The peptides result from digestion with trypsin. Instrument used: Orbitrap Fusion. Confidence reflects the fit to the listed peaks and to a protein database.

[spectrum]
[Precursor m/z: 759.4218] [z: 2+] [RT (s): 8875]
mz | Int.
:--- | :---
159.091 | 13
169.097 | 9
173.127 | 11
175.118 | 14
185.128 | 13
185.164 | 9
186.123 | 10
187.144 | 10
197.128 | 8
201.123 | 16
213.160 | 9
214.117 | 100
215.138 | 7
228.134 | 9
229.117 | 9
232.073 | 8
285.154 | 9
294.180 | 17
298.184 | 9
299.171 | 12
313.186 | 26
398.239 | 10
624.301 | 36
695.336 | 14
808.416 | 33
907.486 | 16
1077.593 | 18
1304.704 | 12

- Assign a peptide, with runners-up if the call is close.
  VNVQGIVLAGSADFK, near certain, 99%

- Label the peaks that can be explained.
  int(LA) at 185.128 | int(IV-CO) at 185.164 | a2+ at 186.123 | int(IV) at 213.160 | b2+ at 214.117 | int(VQ) at 228.134 | int(VQG) at 285.154 | y2+ at 294.180 | int(QGI) at 299.171 | b3+ at 313.186 | int(VQGI) at 398.239 | y6+ at 624.301 | y7+ at 695.336 | y8+ at 808.416 | y9+ at 907.486 | y11+ at 1077.593 | y13+ at 1304.704